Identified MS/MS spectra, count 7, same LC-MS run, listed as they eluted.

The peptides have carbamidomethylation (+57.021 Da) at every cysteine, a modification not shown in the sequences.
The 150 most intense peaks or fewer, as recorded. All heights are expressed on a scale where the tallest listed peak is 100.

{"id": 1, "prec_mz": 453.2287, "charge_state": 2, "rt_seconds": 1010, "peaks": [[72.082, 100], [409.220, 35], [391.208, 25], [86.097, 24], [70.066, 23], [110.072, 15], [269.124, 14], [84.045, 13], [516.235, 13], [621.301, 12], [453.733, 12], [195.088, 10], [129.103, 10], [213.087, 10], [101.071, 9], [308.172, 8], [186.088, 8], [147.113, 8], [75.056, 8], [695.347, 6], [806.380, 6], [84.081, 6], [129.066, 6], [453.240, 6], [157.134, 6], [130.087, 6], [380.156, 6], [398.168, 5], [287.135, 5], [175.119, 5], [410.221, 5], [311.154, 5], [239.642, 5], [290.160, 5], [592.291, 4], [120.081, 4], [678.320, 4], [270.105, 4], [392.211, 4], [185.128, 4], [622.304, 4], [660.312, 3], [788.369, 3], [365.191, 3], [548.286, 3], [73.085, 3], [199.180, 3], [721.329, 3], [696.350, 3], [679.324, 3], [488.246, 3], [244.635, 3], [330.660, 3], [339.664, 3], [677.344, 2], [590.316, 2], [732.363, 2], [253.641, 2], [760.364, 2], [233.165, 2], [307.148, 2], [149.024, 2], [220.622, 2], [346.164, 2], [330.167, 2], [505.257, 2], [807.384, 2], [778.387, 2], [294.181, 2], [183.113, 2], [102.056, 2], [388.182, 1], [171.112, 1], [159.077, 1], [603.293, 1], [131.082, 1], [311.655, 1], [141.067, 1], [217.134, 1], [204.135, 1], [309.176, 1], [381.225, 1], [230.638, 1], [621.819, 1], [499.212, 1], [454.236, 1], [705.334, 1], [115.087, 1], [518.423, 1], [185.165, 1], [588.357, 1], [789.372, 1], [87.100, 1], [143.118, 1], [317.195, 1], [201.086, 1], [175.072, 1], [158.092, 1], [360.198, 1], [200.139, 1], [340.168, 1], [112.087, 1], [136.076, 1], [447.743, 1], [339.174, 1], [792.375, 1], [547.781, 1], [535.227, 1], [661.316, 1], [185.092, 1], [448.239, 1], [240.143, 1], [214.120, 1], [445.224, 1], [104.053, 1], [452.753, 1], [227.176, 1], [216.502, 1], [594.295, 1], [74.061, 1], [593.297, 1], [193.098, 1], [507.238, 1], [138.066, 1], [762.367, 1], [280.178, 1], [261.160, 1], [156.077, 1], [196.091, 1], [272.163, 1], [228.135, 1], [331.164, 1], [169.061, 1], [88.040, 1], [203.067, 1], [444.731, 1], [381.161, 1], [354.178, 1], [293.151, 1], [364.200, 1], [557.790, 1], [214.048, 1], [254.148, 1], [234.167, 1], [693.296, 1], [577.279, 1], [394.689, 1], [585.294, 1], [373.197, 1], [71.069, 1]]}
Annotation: 84.045 (immonium E-H2O); 86.097 (immonium L/I); 87.100 (immonium L/I isotope); 102.056 (immonium E); 104.053 (immonium M); 112.087 (immonium R-NH3); 157.134 (a_2); 158.092 (y_1-NH3); 175.119 (y_1); 185.128 (b_2); 317.195 (y_3); 388.182 (y_8-NH3^2+); 505.257 (y_5); 592.291 (y_6); 593.297 (y_6 isotope); 660.312 (b_7); 661.316 (b_7 isotope); 721.329 (y_7); 792.375 (y_8)
Top hit: LAESGMAAR
Reliability: 0.90
Competing matches: -

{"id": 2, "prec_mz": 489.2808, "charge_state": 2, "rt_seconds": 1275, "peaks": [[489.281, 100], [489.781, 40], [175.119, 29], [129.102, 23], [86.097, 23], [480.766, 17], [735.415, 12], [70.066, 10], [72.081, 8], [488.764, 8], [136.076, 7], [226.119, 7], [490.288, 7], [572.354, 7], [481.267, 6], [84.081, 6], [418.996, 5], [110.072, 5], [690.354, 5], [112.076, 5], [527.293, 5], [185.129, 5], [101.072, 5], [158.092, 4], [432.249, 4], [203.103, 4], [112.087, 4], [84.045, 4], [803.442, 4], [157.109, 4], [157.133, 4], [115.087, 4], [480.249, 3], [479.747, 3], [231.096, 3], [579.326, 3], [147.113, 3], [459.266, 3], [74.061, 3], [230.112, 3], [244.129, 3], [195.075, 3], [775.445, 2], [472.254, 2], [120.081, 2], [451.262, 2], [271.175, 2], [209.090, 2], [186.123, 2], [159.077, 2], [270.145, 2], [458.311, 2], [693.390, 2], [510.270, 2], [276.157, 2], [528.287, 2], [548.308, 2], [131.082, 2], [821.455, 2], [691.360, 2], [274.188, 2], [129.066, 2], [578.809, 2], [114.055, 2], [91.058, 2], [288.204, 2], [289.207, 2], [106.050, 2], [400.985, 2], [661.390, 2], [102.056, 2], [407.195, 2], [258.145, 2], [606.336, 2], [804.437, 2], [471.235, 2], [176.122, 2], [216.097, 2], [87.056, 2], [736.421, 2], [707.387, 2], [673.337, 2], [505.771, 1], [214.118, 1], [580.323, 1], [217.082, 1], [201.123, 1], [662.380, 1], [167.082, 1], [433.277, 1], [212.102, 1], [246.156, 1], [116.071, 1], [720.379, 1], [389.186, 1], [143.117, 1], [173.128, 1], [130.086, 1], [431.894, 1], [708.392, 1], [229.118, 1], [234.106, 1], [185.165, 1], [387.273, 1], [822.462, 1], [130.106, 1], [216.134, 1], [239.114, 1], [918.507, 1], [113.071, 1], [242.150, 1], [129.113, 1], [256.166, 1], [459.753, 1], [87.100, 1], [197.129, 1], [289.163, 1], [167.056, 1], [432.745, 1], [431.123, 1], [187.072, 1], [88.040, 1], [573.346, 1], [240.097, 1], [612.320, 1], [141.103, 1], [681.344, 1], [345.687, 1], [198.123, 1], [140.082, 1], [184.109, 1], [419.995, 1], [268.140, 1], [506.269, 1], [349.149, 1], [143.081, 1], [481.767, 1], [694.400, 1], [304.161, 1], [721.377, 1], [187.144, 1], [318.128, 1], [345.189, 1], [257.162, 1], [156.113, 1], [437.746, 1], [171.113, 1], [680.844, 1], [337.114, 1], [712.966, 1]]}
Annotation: 84.045 (immonium E-H2O); 86.097 (immonium L/I); 87.100 (immonium L/I isotope); 101.072 (immonium Q); 102.056 (immonium E); 112.087 (immonium R-NH3); 129.113 (a_1); 136.076 (immonium Y); 157.109 (y_1-H2O); 158.092 (y_1-NH3); 175.119 (y_1); 176.122 (y_1 isotope); 268.140 (b_2-NH3); 271.175 (y_2-NH3); 288.204 (y_2); 345.687 (b_5^2+); 451.262 (y_3); 480.766 (parent-NH3^2+); 481.267 (parent-NH3^2+ isotope); 481.767 (parent-NH3^2+ 2nd isotope); 489.281 (parent^2+); 489.781 (parent^2+ isotope); 510.270 (b_4-NH3); 527.293 (b_4); 673.337 (b_5-NH3); 690.354 (b_5); 691.360 (b_5 isotope); 693.390 (y_5); 775.445 (a_6); 803.442 (b_6); 821.455 (y_6); 822.462 (y_6 isotope)
Top hit: RQLEYLR
Reliability: 0.98
Competing matches: -
Looks chimeric with: DKYNALVR (2+, m/z 489.77): 244.129 (b_2); 274.188 (y_2); 387.273 (y_3); 407.195 (b_3); 458.311 (y_4); 572.354 (y_5); 735.415 (y_6)

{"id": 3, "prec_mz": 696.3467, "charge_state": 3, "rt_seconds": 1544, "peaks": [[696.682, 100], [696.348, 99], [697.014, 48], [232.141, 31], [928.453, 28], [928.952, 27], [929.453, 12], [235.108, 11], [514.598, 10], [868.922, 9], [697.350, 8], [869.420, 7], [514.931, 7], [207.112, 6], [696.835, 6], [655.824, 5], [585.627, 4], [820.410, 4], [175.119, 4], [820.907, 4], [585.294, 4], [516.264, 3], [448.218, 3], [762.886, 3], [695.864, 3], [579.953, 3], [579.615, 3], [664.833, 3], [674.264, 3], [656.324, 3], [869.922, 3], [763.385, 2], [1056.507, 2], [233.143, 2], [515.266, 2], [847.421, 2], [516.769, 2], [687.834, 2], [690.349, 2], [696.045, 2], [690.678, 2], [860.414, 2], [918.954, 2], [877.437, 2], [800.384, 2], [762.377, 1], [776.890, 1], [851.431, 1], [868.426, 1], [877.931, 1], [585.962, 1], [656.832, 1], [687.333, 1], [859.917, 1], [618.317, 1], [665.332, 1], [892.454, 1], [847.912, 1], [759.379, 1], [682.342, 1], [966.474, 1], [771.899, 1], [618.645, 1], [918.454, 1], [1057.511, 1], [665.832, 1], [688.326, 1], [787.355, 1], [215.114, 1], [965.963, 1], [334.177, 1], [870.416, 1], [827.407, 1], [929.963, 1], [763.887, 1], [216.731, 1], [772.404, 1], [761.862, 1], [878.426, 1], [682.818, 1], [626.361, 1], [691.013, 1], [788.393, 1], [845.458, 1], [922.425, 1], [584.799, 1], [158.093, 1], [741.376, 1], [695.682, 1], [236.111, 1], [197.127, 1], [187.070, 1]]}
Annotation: 158.093 (y_1-NH3); 175.119 (y_1); 187.070 (internal EG); 197.127 (internal VP); 207.112 (a_2); 215.114 (y_2-NH3); 232.141 (y_2); 233.143 (y_2 isotope); 235.108 (b_2); 236.111 (b_2 isotope); 334.177 (b_3); 448.218 (y_4); 516.264 (y_10^2+); 516.769 (y_10^2+ isotope); 585.294 (y_17^3+); 585.627 (y_17^3+ isotope); 585.962 (y_17^3+ 2nd isotope); 618.317 (y_18^3+); 655.824 (y_13-H2O^2+); 656.324 (y_13-H2O^2+ isotope); 664.833 (y_13^2+); 665.332 (y_13^2+ isotope); 665.832 (y_13^2+ 2nd isotope); 690.349 (parent-H2O^3+); 690.678 (parent-H2O^3+ isotope); 691.013 (parent-H2O^3+ 2nd isotope); 696.348 (parent^3+); 696.682 (parent^3+ isotope); 697.014 (parent^3+ 2nd isotope); 697.350 (parent^3+ 3rd isotope); 741.376 (b_7-H2O); 759.379 (b_7); 762.377 (y_15-H2O^2+); 820.410 (b_16^2+); 820.907 (b_16^2+ isotope); 868.426 (y_17-H2O^2+); 868.922 (y_17-NH3^2+); 869.420 (y_17-NH3^2+ isotope); 869.922 (y_17-NH3^2+ 2nd isotope); 877.437 (y_17^2+); 877.931 (y_17^2+ isotope); 878.426 (y_17^2+ 2nd isotope); 918.454 (y_18-NH3^2+); 918.954 (y_18-NH3^2+ isotope); 928.453 (b_18^2+); 928.952 (b_18^2+ isotope); 929.453 (b_18^2+ 2nd isotope); 1056.507 (b_10); 1057.511 (b_10 isotope)
Top hit: AYVPDGRPAEGAALRDTDGR
Reliability: 0.90
Competing matches: -

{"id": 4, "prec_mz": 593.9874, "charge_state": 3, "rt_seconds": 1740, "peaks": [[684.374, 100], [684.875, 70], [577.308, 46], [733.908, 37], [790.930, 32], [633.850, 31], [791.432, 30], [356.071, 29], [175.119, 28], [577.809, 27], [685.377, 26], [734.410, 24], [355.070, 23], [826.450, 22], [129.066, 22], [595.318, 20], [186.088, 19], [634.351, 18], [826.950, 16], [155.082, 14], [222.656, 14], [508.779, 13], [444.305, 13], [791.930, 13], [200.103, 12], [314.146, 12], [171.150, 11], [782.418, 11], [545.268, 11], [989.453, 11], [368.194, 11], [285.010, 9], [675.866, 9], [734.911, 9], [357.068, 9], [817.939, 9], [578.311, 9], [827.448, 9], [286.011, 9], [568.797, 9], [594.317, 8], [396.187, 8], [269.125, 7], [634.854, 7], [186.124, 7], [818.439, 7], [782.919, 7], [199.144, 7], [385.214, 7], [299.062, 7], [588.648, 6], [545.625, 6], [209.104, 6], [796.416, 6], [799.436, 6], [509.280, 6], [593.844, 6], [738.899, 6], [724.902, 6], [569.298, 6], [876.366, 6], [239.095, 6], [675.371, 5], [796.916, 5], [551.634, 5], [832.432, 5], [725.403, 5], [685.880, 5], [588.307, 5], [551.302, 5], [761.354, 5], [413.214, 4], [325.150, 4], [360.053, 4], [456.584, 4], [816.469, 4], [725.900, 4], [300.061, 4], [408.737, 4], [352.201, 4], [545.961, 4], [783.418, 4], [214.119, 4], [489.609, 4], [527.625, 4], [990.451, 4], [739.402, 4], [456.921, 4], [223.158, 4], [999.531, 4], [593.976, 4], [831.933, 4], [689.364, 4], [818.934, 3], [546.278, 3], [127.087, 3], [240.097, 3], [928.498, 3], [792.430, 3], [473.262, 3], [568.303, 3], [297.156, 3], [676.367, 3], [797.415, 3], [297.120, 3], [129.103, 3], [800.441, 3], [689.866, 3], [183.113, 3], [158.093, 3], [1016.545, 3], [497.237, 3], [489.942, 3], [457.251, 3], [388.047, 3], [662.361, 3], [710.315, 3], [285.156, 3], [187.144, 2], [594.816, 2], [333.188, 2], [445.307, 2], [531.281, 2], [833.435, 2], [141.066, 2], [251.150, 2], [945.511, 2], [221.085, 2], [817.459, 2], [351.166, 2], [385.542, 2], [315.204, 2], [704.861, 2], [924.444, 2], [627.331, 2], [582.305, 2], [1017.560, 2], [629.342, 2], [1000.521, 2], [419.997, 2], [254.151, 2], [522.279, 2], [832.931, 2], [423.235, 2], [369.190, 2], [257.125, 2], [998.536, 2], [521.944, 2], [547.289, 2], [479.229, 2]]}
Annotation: 129.066 (b_2); 158.093 (y_1-NH3); 175.119 (y_1); 186.088 (internal AN); 186.124 (internal NV-CO); 200.103 (b_3); 209.104 (internal HA); 214.119 (internal NV); 222.656 (y_3^2+); 223.158 (internal IH-CO); 251.150 (internal IH); 257.125 (internal AAN); 285.156 (internal ANV); 297.120 (b_4-NH3); 314.146 (b_4); 352.201 (internal TIH); 396.187 (b_5-NH3); 408.737 (y_7^2+); 413.214 (b_5); 423.235 (internal TIHA); 444.305 (y_3); 445.307 (y_3 isotope); 473.262 (y_8^2+); 497.237 (b_6-NH3); 508.779 (y_9^2+); 509.280 (y_9^2+ isotope); 527.625 (y_14^3+); 551.302 (y_15^3+); 551.634 (y_15^3+ isotope); 568.303 (y_10-H2O^2+); 568.797 (y_10-NH3^2+); 569.298 (y_10-NH3^2+ isotope); 577.308 (y_10^2+); 577.809 (y_10^2+ isotope); 578.311 (y_10^2+ 2nd isotope); 588.307 (parent-NH3^3+); 629.342 (y_5-NH3); 633.850 (y_11^2+); 634.351 (y_11^2+ isotope); 634.854 (y_11^2+ 2nd isotope); 675.371 (y_12-H2O^2+); 675.866 (y_12-NH3^2+); 676.367 (y_12-NH3^2+ isotope); 684.374 (y_12^2+); 684.875 (y_12^2+ isotope); 685.377 (y_12^2+ 2nd isotope); 685.880 (y_12^2+ 3rd isotope); 724.902 (y_13-H2O^2+); 725.403 (y_13-H2O^2+ isotope); 725.900 (y_13-H2O^2+ 2nd isotope); 733.908 (y_13^2+); 734.410 (y_13^2+ isotope); 734.911 (y_13^2+ 2nd isotope); 782.418 (y_14-NH3^2+); 782.919 (y_14-NH3^2+ isotope); 783.418 (y_14-NH3^2+ 2nd isotope); 790.930 (y_14^2+); 791.432 (y_14^2+ isotope); 791.930 (y_14^2+ 2nd isotope); 792.430 (y_14^2+ 3rd isotope); 799.436 (y_7-NH3); 800.441 (y_7-NH3 isotope); 816.469 (y_7); 817.939 (y_15-NH3^2+); 818.439 (y_15-NH3^2+ isotope); 818.934 (y_15-NH3^2+ 2nd isotope); 826.450 (y_15^2+); 826.950 (y_15^2+ isotope); 827.448 (y_15^2+ 2nd isotope); 945.511 (y_8); 998.536 (y_9-H2O); 999.531 (y_9-NH3); 1016.545 (y_9)
Top hit: GAANVTIHAEAVSDLRR
Reliability: 0.99
Competing matches: -
Looks chimeric with: VVLDTDPDSAR (2+, m/z 594.30): 199.144 (b_2); 333.188 (y_3); 545.268 (y_5); 876.366 (y_8); 989.453 (y_9)

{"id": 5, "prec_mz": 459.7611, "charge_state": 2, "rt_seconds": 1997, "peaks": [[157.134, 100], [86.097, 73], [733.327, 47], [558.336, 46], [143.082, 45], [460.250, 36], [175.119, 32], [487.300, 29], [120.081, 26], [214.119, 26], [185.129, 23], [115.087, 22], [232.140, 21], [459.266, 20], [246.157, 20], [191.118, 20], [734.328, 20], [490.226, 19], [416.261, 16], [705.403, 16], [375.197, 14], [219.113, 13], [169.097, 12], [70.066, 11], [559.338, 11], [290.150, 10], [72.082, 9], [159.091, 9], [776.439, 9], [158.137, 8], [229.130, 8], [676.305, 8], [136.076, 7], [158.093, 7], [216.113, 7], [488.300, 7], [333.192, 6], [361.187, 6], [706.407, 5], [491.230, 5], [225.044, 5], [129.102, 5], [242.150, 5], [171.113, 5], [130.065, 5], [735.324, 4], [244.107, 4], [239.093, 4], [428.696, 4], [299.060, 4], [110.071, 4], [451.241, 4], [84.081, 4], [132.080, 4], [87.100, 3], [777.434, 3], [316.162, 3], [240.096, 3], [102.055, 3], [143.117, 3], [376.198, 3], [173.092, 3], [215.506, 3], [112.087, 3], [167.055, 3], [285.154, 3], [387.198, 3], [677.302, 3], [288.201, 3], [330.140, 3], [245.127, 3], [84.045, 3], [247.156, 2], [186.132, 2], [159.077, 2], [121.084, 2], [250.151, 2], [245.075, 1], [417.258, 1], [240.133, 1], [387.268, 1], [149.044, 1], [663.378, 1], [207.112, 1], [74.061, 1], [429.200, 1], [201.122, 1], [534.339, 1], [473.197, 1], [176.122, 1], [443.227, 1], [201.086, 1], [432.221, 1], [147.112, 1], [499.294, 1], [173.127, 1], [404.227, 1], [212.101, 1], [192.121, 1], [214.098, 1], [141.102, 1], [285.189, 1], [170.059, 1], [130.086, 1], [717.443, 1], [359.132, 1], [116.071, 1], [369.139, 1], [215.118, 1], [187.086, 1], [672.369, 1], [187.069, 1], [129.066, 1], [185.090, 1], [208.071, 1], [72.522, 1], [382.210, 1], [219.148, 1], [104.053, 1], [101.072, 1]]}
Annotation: 86.097 (immonium L/I); 87.100 (immonium L/I isotope); 101.072 (internal AG-CO); 112.087 (immonium R-NH3); 115.087 (a_2); 120.081 (immonium F); 121.084 (immonium F isotope); 129.066 (internal AG); 143.082 (b_2); 143.117 (internal GL-CO); 158.093 (y_1-NH3); 171.113 (internal GL); 175.119 (y_1); 176.122 (y_1 isotope); 191.118 (internal AF-CO); 192.121 (internal AF-CO isotope); 214.119 (b_3); 219.113 (internal AF); 229.130 (y_2-NH3); 246.157 (y_2); 290.150 (internal AAF); 333.192 (a_4); 361.187 (b_4); 404.227 (a_5); 416.261 (y_4); 432.221 (b_5); 487.300 (y_5); 488.300 (y_5 isotope); 558.336 (y_6); 559.338 (y_6 isotope); 705.403 (y_7); 706.407 (y_7 isotope); 776.439 (y_8)
Top hit: AAAFAAGLAR
Reliability: 0.99
Competing matches: -
Looks chimeric with: ALGWDEAR (2+, m/z 459.23): 185.129 (b_2); 242.150 (b_3); 375.197 (y_3); 490.226 (y_4); 676.305 (y_5); 733.327 (y_6)

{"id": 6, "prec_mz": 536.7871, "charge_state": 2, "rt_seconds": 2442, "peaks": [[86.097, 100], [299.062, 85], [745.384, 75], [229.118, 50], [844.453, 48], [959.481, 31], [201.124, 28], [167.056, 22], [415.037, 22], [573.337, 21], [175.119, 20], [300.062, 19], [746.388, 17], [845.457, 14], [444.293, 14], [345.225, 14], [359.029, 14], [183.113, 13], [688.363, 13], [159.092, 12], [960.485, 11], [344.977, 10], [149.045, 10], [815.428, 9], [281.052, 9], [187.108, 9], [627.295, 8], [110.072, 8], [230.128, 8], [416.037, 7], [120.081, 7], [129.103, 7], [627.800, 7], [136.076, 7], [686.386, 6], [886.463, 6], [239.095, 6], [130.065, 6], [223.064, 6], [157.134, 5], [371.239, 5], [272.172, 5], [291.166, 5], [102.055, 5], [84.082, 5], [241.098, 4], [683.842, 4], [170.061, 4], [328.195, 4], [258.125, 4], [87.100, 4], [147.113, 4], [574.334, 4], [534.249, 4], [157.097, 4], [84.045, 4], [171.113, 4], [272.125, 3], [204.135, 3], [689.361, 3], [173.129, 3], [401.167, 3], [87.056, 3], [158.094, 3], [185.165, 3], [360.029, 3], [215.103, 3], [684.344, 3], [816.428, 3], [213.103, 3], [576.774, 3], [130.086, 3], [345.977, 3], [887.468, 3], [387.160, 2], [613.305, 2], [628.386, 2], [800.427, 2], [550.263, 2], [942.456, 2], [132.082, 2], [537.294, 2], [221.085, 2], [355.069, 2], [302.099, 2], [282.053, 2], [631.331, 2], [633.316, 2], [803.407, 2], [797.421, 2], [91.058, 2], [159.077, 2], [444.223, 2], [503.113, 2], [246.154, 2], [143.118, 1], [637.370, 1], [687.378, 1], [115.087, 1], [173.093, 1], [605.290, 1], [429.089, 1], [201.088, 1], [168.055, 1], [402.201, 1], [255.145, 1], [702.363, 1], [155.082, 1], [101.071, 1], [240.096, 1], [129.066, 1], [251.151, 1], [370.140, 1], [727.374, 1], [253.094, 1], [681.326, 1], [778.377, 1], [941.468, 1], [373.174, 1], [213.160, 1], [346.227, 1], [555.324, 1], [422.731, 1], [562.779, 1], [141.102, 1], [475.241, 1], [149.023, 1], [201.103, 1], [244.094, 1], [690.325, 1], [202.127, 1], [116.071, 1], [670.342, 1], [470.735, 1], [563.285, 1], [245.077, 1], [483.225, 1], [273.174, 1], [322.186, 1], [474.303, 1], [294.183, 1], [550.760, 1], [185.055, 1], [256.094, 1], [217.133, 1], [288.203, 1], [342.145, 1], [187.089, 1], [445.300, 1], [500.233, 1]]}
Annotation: 84.045 (immonium E-H2O); 86.097 (immonium L/I); 87.100 (immonium L/I isotope); 102.055 (immonium E); 129.103 (internal VG-CO); 143.118 (internal GL-CO); 157.097 (internal VG); 158.094 (y_1-NH3); 171.113 (internal GL); 175.119 (y_1); 187.108 (internal DV-CO); 201.124 (a_2); 202.127 (a_2 isotope); 215.103 (internal DV); 229.118 (b_2); 245.077 (internal DE); 272.125 (internal DVG); 288.203 (y_2); 302.099 (internal GDE); 328.195 (y_3-NH3); 345.225 (y_3); 346.227 (y_3 isotope); 401.167 (internal VGDE); 422.731 (y_8^2+); 444.293 (y_4); 445.300 (y_4 isotope); 500.233 (b_5); 555.324 (y_5-H2O); 573.337 (y_5); 688.363 (y_6); 689.361 (y_6 isotope); 727.374 (y_7-H2O); 745.384 (y_7); 746.388 (y_7 isotope); 844.453 (y_8); 845.457 (y_8 isotope); 941.468 (y_9-H2O); 942.456 (y_9-NH3); 959.481 (y_9); 960.485 (y_9 isotope)
Top hit: IDVGDEVGLR
Reliability: 0.99
Competing matches: -

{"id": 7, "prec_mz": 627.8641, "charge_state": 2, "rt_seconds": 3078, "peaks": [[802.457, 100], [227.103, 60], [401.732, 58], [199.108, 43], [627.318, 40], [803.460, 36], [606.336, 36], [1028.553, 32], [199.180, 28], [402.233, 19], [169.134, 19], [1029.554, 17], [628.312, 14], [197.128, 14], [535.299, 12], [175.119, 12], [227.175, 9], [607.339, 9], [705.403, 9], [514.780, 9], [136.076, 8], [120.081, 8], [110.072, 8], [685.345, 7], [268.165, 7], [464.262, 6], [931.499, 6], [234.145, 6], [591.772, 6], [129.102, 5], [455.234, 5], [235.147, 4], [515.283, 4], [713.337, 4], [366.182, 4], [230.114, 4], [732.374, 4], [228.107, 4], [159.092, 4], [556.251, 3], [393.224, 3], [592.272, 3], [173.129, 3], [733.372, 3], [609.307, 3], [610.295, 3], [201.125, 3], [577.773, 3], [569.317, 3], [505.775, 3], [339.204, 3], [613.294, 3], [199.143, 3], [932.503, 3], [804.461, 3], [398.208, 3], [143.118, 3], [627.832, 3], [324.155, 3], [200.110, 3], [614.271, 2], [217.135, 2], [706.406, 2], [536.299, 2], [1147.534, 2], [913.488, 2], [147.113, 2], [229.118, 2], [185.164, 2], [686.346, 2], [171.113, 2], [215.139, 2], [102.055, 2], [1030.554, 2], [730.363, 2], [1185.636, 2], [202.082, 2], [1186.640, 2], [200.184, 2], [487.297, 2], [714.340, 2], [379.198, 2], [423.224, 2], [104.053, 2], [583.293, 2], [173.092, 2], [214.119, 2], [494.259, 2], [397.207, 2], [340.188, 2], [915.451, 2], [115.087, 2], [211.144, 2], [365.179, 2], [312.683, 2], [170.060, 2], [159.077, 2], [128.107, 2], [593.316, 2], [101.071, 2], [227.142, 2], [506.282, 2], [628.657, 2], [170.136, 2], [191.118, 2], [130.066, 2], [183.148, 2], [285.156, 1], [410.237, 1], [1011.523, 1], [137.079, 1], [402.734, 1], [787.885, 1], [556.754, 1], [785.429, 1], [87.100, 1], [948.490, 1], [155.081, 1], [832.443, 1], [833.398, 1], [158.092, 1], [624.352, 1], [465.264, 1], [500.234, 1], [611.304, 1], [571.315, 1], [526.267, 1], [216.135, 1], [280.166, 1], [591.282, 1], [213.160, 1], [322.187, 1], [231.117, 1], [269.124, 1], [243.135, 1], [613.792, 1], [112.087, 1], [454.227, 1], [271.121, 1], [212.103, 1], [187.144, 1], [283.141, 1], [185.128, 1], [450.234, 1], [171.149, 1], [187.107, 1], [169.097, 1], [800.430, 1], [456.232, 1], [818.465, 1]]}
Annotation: 102.055 (immonium E); 112.087 (immonium R-NH3); 120.081 (immonium F); 143.118 (internal VA-CO); 158.092 (y_1-NH3); 169.134 (internal PV-CO); 170.136 (internal PV-CO isotope); 171.113 (internal VA); 175.119 (y_1); 183.148 (internal LP-CO); 197.128 (internal PV); 199.108 (internal PE-CO); 199.180 (a_2); 200.110 (internal PE-CO isotope); 200.184 (a_2 isotope); 211.144 (internal LP); 214.119 (internal AAA); 227.103 (internal PE); 227.175 (b_2); 228.107 (internal PE isotope); 268.165 (internal PVA); 285.156 (internal AAAA); 322.187 (y_2); 324.155 (internal PEP); 339.204 (internal PVAA); 340.188 (internal LPE); 393.224 (y_3); 397.207 (internal EPVA); 401.732 (y_8^2+); 402.233 (y_8^2+ isotope); 402.734 (y_8^2+ 2nd isotope); 410.237 (internal PVAAA); 423.224 (internal PEPV); 464.262 (y_4); 465.264 (y_4 isotope); 494.259 (internal PEPVA); 505.775 (y_10-H2O^2+); 506.282 (y_10-H2O^2+ isotope); 514.780 (y_10^2+); 515.283 (y_10^2+ isotope); 535.299 (y_5); 536.299 (y_5 isotope); 606.336 (y_6); 607.339 (y_6 isotope); 705.403 (y_7); 706.406 (y_7 isotope); 785.429 (y_8-NH3); 802.457 (y_8); 803.460 (y_8 isotope); 804.461 (y_8 2nd isotope); 913.488 (y_9-H2O); 931.499 (y_9); 932.503 (y_9 isotope); 1011.523 (y_10-NH3); 1028.553 (y_10); 1029.554 (y_10 isotope); 1030.554 (y_10 2nd isotope)
Top hit: LLPEPVAAAAFR
Reliability: 0.99
Competing matches: -

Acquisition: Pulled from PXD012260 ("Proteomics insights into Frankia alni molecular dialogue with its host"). The sample comes from Frankia alni ACN14a. Conditions of this sample: strain: ACN14a. The proteins were cleaved with trypsin. Instrument of acquisition: Q Exactive.